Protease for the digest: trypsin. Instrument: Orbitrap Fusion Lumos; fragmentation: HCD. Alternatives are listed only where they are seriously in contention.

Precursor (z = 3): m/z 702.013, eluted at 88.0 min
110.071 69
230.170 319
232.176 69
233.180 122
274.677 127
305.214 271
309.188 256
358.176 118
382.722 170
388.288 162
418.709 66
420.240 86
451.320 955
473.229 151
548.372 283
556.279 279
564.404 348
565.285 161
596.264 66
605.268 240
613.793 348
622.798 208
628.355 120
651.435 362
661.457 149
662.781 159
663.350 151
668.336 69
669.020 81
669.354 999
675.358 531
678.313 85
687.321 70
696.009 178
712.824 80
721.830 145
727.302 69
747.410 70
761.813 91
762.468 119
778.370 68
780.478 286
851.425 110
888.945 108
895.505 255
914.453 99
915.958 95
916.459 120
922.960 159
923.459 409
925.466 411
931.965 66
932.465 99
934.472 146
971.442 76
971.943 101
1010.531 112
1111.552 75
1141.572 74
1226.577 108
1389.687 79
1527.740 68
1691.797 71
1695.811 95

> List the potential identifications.
- (tmtpro)-SRS(ph)FTMDDESLK(tmtpro) (strong, 90%)
- (tmtpro)-S(ph)RSFTMDDESLK(tmtpro) (very weak, 10%)

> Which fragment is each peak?
b2 2+ 274.68
tag ion 305.21
b3-H3PO4 2+ 309.19
b3 2+ 358.18
b4-H3PO4 2+ 382.72
y1 451.32
b5-H2O 2+ 473.23
b7-H3PO4 2+ 556.28
y2 564.40
b7-H2O 2+ 596.26
b7 2+ 605.27
b8-H3PO4 2+ 613.79
y3 651.44
b8 2+ 662.78
prec-H3PO4 3+ 669.35
b9-H3PO4 2+ 678.31
prec-H2O 3+ 696.01
b10-H3PO4 2+ 721.83
b9 2+ 727.30
b10-H2O 2+ 761.81
y4-H2O 762.47
b11-H3PO4 2+ 778.37
y4 780.48
y5 895.51
y6 1010.53
b7-H3PO4 1111.55
y7 1141.57
b8-H3PO4 1226.58
y9 1389.69

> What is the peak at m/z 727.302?
m/z 727.302 is assigned as b9 2+, that is, the first 9 residues (SRSFTMDDE), charge 2+.

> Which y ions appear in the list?
y1, y2, y3, y4, y5, y6, y7 and y9.

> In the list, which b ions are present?
b2, b3, b7, b8 and b9.

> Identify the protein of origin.
Proline and serine-rich protein 2 (Proser2, Q8C5R2), residues 41 to 52.